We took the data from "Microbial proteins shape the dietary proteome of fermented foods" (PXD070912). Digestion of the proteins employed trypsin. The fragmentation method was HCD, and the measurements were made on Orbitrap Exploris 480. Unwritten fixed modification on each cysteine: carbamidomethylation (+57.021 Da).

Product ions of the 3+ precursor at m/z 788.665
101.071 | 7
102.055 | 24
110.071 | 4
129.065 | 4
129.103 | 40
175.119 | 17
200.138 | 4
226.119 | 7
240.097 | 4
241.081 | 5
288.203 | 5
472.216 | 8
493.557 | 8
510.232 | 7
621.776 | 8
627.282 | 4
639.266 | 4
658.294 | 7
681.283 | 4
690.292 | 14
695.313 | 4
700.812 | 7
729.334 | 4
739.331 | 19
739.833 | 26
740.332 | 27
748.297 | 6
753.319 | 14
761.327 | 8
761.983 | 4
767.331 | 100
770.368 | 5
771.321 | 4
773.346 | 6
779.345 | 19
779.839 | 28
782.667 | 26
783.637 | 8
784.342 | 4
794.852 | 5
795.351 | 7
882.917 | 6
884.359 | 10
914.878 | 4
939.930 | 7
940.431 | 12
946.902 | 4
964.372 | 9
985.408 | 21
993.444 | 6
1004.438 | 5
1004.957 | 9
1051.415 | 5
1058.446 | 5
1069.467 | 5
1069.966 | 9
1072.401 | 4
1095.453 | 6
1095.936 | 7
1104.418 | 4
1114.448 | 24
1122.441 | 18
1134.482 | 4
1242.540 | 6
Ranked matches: {"READEM(ox)SESAKETMNEGYDR": 0.99}
Calculated monoisotopic mass: 2362.9642 Da | Backbone bonds with an ion: 10 of 19 | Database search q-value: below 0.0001 | Stretches of unproven order: R1-D4, E5-M6, S7-E8, S9-A10, N15-E16, G17-D19
Ion assignments: 102.055 is imm E | 175.119 is y1 | 472.216 is b4 | 510.232 is y4 | 621.776 is y10^2 | 681.283 is b12-18^2 | 690.292 is b12^2 | 700.812 is y12^2 | 748.297 is b6 | 753.319 is y6 | 767.331 is p-64^3 | 782.667 is p-18^3 | 884.359 is y7 | 964.372 is b8 | 985.408 is y8 | 1058.446 is b10-64 | 1095.936 is y19-17^2 | 1114.448 is y9 | 1122.441 is b10 | 1242.540 is y10